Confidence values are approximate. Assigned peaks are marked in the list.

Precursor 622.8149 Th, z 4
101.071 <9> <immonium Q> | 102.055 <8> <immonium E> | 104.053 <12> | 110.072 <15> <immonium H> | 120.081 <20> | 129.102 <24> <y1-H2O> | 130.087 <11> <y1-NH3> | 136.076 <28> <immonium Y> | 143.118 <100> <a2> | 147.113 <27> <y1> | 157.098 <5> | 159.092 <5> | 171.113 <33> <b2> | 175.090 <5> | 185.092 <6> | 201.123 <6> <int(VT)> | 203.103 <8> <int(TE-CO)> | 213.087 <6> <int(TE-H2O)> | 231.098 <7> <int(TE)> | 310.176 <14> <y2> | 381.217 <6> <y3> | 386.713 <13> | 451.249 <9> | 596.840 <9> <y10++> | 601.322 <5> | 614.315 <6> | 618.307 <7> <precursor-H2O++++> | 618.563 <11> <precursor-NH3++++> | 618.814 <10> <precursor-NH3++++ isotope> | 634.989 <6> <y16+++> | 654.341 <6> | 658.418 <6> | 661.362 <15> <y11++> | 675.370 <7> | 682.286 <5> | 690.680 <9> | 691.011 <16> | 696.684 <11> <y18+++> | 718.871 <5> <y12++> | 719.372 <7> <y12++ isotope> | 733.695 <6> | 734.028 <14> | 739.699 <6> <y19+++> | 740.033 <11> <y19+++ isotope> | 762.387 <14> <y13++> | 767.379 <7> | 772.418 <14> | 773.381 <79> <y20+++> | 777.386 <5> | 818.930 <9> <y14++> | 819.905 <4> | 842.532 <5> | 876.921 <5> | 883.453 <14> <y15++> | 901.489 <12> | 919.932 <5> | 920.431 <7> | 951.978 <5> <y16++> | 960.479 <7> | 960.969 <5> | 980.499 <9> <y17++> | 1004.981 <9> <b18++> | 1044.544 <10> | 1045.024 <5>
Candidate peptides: {"AVTEQGHELSN(deam)EERNLLSVAYK": "fairly confident"}
Modified residues: deamidation on N11
Molecular formula: C106H170N30O39
Matched intensity: 69%
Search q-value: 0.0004
Source protein: 14-3-3 protein beta/alpha (Ywhab, Q9CQV8)
Protein's organism: Mus musculus
Precursor neutral mass: 2487.230 Da

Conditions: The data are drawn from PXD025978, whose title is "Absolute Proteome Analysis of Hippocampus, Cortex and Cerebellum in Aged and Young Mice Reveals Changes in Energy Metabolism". The sample material stems from Mus musculus. Sample conditions: strain: C57BL/10J; extract: SDS lysate, MED FASP LysC and trypsin digest. Proteolysis was carried out with trypsin. Fragmentation by HCD; spectra measured on Q Exactive HF.